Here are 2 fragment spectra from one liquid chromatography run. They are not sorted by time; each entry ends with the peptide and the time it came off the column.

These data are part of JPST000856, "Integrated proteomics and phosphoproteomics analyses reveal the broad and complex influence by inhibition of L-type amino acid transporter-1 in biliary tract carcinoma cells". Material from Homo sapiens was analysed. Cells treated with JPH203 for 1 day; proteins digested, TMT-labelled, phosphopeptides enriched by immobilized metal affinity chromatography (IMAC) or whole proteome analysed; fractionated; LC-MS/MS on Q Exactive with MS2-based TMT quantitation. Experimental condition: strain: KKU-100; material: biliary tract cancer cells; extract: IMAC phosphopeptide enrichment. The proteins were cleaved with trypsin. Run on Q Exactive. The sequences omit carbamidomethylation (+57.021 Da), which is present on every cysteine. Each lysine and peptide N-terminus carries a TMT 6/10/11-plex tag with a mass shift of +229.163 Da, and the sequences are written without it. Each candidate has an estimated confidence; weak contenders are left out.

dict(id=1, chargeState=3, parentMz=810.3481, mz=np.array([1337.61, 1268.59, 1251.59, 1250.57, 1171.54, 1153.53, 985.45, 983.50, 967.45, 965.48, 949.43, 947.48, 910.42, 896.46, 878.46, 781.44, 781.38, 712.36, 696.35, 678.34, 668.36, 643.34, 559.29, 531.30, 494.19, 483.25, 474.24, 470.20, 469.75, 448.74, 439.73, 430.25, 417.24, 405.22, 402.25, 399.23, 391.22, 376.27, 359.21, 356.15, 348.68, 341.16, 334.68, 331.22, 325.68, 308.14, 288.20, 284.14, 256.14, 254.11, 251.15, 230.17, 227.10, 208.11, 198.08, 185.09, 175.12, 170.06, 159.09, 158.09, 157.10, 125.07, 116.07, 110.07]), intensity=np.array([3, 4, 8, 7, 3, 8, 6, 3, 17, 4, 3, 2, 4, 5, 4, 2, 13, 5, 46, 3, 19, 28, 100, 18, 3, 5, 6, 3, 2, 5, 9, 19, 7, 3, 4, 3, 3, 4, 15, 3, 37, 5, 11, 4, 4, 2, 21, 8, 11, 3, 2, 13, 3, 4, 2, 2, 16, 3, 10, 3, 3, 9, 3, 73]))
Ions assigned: b3 (559.29), immonium H (110.07), b4 (696.35), b4^2 (348.68), y5 (643.34), y2 (288.20), b2 (430.25), a4 (668.36), a3 (531.30), y1 (175.12), b1 (359.21), cleaved tag (230.17), PW-28 internal (256.14), immonium W (159.09), b6-18^2 (439.73), PW internal (284.14), y3 (417.24), y9-98 (985.45), b6^2 (448.74), PWG internal (341.16), y6-98 (712.36), b7-98^2 (483.25), b6 (896.46), a1 (331.22), b7-98 (965.48), y11-98 (1268.59), b6-18 (878.46), a2 (402.25), PWGE internal (470.20), PEE internal (356.15), b5^2 (405.22), y10-98 (1171.54), y1-17 (158.09), y3-18 (399.23), PE internal (227.10), b4-18 (678.34), HL internal (251.15)
ID: EAEHLSS[Phospho]PWGESS[Phospho]PEELR (fairly high, 90%) / EAEHLSS[Phospho]PWGES[Phospho]SPEELR (very low, 5%)
RT (min): 71.1

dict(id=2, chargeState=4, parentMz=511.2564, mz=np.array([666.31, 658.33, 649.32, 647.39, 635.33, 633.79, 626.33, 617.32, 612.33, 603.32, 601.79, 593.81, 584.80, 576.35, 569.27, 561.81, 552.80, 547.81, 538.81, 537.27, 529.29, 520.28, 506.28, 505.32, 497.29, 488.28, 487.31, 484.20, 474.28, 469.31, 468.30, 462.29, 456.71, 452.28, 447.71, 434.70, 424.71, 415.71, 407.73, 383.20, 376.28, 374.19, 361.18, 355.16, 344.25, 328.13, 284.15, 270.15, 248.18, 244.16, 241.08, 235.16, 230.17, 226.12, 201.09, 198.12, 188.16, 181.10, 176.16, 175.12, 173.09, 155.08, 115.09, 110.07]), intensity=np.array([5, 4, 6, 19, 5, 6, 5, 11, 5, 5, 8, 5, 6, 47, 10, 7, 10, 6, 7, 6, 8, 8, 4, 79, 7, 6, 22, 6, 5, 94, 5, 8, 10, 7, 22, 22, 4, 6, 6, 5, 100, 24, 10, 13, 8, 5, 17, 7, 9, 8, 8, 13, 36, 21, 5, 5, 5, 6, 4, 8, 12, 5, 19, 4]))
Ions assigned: y1 (376.28), b2-98 (469.31), y2 (505.32), y3 (576.35), cleaved tag (230.17), b4-18^2 (374.19), b5-18^2 (447.71), y2-18 (487.31), PQ internal (226.12), y4 (647.39), b2^2 (284.15), PQE internal (355.16), b2-98^2 (235.16), EA-28 internal (173.09), b5^2 (456.71), b7^2 (569.27), b7-98^2 (520.28), y2-18^2 (244.16), PQEE internal (484.20), b8^2 (633.79), b9-98^2 (649.32), b5-98^2 (407.73), b8-98^2 (584.80), PQ-28 internal (198.12), EA internal (201.09), b4^2 (383.20)
ID: RT[Phospho]PTM[Oxidation]PQEEAAEK (high, 99%)
RT (min): 41.1